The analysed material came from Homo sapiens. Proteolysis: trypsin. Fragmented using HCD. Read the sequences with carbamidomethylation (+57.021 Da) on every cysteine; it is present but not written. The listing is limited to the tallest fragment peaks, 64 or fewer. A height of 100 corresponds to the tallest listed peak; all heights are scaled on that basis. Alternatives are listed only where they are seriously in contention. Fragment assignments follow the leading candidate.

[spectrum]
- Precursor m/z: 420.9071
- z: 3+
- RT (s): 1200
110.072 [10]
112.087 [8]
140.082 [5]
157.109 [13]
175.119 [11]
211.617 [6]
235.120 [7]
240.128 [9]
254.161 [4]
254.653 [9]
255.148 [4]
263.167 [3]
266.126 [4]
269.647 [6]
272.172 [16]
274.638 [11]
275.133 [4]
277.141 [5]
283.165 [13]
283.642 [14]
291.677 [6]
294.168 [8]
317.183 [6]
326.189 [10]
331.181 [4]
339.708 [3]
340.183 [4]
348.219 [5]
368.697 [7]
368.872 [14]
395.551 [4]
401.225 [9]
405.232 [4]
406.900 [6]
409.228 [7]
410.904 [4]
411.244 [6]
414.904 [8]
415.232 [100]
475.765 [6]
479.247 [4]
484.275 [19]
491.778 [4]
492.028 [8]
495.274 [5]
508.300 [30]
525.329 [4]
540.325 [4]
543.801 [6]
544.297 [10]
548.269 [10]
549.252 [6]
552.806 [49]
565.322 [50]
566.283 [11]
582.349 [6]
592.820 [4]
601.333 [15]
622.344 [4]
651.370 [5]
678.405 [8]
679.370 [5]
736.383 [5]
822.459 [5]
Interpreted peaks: 175.119 -> y1+ | 272.172 -> y2+ | 525.329 -> y4+ | 263.167 -> y4++ | 582.349 -> y5+ | 291.677 -> y5++ | 348.219 -> y6++ | 484.275 -> y9++ | 552.806 -> y10++ | 368.872 -> y10+++ | 294.168 -> b2+ | 211.617 -> b3++ | 479.247 -> b4+ | 240.128 -> b4++ | 566.283 -> b5+ | 283.642 -> b5++ | 679.370 -> b6+ | 340.183 -> b6++ | 736.383 -> b7+ | 368.697 -> b7++ | 495.274 -> b9++ | 543.801 -> b10++ | 157.109 -> y1-H2O+ | 254.161 -> y2-H2O+ | 255.148 -> y2-NH3+ | 411.244 -> y3-NH3+ | 508.300 -> y4-NH3+ | 254.653 -> y4-NH3++ | 565.322 -> y5-NH3+ | 283.165 -> y5-NH3++ | 678.405 -> y6-NH3+ | 339.708 -> y6-NH3++ | 822.459 -> y8-NH3+ | 475.765 -> y9-NH3++ | 544.297 -> y10-NH3++ | 277.141 -> b2-NH3+ | 548.269 -> b5-H2O+ | 549.252 -> b5-NH3+ | 274.638 -> b5-H2O++ | 275.133 -> b5-NH3++ | 331.181 -> b6-H2O++ | 651.370 -> a6+ | 414.904 -> parent-H2O+++ | 415.232 -> parent-NH3+++ | 266.126 -> internal-HQ | 110.072 -> imm H | 112.087 -> imm R-NH3
Matches:
1. RHQGSLGPRPR	near certain
PTMs: none
Molecular formula: C52H89N23O14
Mass error: +2.8 ppm
Intensity explained: 84%
Bonds covered: 9 of 10